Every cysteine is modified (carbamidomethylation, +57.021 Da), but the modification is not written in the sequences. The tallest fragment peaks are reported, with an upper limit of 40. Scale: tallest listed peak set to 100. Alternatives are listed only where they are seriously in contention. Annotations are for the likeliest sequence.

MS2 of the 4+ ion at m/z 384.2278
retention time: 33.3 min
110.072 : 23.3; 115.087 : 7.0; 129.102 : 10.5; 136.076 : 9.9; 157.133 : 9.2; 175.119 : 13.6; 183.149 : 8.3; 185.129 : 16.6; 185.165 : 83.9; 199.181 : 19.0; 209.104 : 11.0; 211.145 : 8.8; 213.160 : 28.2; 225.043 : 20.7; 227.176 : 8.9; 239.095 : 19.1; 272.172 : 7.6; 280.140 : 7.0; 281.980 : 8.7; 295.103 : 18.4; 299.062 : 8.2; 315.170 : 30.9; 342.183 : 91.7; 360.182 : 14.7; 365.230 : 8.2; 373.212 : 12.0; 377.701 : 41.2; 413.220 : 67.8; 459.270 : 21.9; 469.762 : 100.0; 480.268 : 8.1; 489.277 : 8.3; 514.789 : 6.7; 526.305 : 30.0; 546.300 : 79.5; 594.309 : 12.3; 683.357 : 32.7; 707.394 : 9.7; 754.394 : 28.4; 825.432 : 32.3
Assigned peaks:
* 175.12 = y(1)
* 489.28 = y(4)
* 546.30 = y(5)
* 683.36 = y(6)
* 342.18 = y(6)^2
* 754.39 = y(7)
* 377.70 = y(7)^2
* 825.43 = y(8)
* 413.22 = y(8)^2
* 469.76 = y(9)^2
* 526.31 = y(10)^2
* 157.13 = internal IA-28
* 185.13 = internal IA
* 185.17 = internal VL-28
* 199.18 = internal LI-28
* 209.10 = internal AH
* 213.16 = internal VL
* 227.18 = internal LI
* 280.14 = internal AAH
* 110.07 = immonium H
Assignment: (+42.01)-GKRVLIAAHGNSLR 0.90
Modified residues: acetylation on the N-terminus
Elemental formula: C66H116N24O18
Precursor error: -5.1 ppm
Share of listed intensity explained: 74%
Bonds covered: 8 of 13
Stretches of unproven order: G1-V4, N11-L13

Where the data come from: This sample is of Homo sapiens origin. Frag. method: HCD.